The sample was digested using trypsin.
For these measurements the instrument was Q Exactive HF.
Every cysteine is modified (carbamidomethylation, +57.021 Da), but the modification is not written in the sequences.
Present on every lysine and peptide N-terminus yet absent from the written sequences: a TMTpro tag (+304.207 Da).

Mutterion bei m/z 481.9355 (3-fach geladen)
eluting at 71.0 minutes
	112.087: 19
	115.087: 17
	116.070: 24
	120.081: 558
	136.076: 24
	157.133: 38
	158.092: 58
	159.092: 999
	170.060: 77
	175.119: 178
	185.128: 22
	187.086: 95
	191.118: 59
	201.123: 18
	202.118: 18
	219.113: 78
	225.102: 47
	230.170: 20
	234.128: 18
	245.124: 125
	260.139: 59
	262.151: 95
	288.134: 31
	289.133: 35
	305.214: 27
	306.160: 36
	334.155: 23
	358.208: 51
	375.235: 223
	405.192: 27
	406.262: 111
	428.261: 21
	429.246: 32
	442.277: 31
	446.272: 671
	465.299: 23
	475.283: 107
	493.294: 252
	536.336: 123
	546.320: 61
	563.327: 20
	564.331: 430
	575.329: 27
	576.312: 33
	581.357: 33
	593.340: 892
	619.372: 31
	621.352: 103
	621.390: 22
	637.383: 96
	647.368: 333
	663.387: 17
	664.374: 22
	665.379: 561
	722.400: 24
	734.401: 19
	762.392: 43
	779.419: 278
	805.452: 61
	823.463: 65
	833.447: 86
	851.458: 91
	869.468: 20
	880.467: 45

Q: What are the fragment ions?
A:
- y1, 175.119
- y2, 262.151
- y3, 375.235
- y4, 446.272
- y5, 593.340
- y6, 779.419
- y7, 880.467
- b1, 406.262
- b2, 493.294
- b3, 564.331
- b4, 665.379
- b5, 851.458
- y1-NH3, 158.092
- y2-NH3, 245.124
- y3-NH3, 358.208
- y4-H2O, 428.261
- y4-NH3, 429.246
- y5-H2O, 575.329
- y5-NH3, 576.312
- y6-NH3, 762.392
- b2-H2O, 475.283
- b3-H2O, 546.320
- b4-H2O, 647.368
- b5-H2O, 833.447
- a2, 465.299
- a3, 536.336
- a4, 637.383
- a5, 823.463
- p++, 722.400
- AL-CO internal, 157.133
- AL internal, 185.128
- FA-CO internal, 191.118
- LS internal, 201.123
- FA internal, 219.113
- TW-CO internal, 260.139
- TW internal, 288.134
- WF-CO internal, 306.160
- WF internal, 334.155
- WFA internal, 405.192
- imm. R-NH3, 112.087
- imm. F, 120.081
- imm. W, 159.092
- whole tag, 305.214

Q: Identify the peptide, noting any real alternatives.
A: TSATWFALSR
Chance of being right: 99%

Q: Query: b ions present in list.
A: b1, b2, b3, b4 and b5.